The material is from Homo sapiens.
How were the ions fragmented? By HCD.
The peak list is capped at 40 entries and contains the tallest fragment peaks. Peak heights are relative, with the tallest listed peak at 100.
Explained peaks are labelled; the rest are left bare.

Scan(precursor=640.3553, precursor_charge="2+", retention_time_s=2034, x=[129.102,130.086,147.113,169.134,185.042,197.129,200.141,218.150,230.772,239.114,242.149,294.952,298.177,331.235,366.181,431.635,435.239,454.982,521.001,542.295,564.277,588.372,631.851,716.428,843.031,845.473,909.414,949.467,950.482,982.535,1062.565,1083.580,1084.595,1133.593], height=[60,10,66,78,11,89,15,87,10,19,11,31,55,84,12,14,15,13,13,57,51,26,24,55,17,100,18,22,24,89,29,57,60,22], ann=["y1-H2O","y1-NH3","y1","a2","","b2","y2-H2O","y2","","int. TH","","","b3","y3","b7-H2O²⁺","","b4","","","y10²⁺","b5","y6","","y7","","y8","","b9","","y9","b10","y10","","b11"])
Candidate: PVTHEQGTVLAK, 99%
Formula: C56H94N16O18
Calculated monoisotopic mass: 1278.6932 Da
Precursor mass error: +2.2 ppm
Bond coverage: 8 of 11
Protein match: Rho-related GTP-binding protein RhoN (RND2, P52198)
Location: 140-151
Neutral mass: 1278.696 Da
Residues the ladder does not order: P1-V2, G7-V9